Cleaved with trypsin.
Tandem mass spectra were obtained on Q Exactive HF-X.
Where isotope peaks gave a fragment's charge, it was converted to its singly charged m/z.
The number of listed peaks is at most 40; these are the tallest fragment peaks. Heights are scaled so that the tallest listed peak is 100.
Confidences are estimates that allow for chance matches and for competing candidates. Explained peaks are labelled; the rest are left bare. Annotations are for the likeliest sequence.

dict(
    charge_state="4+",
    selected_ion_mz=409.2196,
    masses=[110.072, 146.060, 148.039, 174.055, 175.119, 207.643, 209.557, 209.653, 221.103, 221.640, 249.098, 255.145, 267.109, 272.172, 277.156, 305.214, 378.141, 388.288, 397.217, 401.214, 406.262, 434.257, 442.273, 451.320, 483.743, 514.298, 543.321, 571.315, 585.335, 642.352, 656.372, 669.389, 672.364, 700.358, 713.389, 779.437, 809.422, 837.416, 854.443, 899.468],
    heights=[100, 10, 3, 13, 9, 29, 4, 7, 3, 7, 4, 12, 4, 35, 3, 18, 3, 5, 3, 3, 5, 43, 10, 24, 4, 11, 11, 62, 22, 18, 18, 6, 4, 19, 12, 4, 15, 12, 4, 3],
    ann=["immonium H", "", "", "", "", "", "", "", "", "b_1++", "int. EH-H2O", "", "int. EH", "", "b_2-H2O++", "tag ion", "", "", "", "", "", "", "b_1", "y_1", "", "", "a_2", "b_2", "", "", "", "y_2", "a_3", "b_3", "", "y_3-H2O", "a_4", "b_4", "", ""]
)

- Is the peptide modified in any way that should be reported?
  Modified: yes (a TMTpro tag on the N-terminus, dioxidation on W6 and a TMTpro tag on K7).

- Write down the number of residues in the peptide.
  7 residues long.

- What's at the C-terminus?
  The residue is lysine (K).

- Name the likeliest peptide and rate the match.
  1) (+304.21)-HEEHQW(+31.99)K(+304.21) [90%]